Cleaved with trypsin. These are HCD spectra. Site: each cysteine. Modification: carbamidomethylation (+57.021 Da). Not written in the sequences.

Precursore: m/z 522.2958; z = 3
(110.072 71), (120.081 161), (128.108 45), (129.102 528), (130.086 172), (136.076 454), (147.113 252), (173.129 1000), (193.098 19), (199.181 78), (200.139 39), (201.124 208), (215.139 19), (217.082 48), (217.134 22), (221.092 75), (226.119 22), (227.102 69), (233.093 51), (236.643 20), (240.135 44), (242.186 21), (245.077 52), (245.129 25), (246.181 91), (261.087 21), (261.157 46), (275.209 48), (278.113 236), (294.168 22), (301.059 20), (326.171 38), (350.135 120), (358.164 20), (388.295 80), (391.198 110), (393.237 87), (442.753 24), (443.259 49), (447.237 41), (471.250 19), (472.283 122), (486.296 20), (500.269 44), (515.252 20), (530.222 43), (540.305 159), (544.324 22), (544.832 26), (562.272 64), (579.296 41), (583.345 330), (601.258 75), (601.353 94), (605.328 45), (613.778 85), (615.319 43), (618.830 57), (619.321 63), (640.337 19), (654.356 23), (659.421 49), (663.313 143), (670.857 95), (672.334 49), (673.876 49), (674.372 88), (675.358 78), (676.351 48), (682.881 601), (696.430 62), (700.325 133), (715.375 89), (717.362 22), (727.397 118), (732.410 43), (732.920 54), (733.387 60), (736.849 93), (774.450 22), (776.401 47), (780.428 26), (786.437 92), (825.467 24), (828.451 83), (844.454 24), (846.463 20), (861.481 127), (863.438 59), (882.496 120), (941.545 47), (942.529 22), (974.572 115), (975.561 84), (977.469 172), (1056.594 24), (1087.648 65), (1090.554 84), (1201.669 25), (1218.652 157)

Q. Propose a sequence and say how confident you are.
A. TVYNLLSDRDLKK
Probability: 0.99
Competing matches: nothing close

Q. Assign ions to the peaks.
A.
| m/z | ion |
|---|---|
| 129.102 | y1-H2O |
| 130.086 | y1-NH3 |
| 136.076 | immonium Y |
| 147.113 | y1 |
| 173.129 | a2 |
| 201.124 | b2 |
| 275.209 | y2 |
| 388.295 | y3 |
| 391.198 | YNL internal |
| 486.296 | y4-NH3 |
| 544.324 | y9++ |
| 601.353 | y10++ |
| 659.421 | y5 |
| 673.876 | y11-H2O++ |
| 674.372 | y11-NH3++ |
| 682.881 | y11++ |
| 732.410 | y12++ |
| 774.450 | y6 |
| 844.454 | y7-NH3 |
| 861.481 | y7 |
| 974.572 | y8 |
| 1087.648 | y9 |

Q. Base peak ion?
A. mz=173.129; ion=a2; description=the first 2 residues (TV), charge 1+, minus CO

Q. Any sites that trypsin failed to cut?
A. Missed sites: 2, after R9 and K12.

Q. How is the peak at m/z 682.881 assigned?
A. The m/z 682.881 peak is y11++, meaning the last 11 residues (YNLLSDRDLKK), charge 2+.

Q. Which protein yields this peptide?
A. E3 ubiquitin-protein ligase RAD18 (RAD18, Q9NS91), residues 246 to 258.